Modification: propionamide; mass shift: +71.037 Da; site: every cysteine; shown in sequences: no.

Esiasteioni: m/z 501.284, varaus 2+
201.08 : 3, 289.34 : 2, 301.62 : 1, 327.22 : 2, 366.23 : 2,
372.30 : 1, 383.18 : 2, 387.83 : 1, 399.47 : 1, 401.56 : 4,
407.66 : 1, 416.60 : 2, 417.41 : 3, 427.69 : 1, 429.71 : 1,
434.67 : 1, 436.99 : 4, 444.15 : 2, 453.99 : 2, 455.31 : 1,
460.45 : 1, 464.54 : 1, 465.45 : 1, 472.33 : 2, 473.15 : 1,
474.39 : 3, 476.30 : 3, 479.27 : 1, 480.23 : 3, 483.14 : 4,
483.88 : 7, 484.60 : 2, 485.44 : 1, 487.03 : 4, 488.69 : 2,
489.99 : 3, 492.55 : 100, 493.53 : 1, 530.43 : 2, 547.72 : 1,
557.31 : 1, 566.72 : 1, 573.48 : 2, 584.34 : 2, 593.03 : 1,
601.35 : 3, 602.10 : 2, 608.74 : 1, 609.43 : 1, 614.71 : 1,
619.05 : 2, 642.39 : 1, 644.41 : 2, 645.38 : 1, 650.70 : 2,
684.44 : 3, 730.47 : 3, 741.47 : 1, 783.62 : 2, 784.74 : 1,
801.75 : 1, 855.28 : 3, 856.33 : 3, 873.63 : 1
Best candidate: EAAEAIKAAK (confidence 0.99)
PTMs: none; Formula: C43H76N12O15; Matched intensity: 54%; Cleavages seen: 5 of 9; From protein: Acetyl-CoA synthase subunit gamma (CPZ25_018695, A0A4V1GMH0); Position in protein: 168-177
Peak annotations:
y3	289.34
b4-H2O	383.18
y4	417.41
y9^2	436.99
p-H2O^2	492.55
y6	601.35
y7	730.47
y8-H2O	783.62
y8-H2O iso1	784.74

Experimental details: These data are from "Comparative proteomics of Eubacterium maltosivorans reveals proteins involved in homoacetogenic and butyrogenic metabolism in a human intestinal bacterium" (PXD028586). Material from Eubacterium maltosivorans was analysed. Recorded for this sample: material: cells; time: late exponential phase. Digestion: trypsin. The spectra come from LTQ Orbitrap, and fragmentation was by CID. Fragment masses are of low resolution, good to about 0.5 m/z.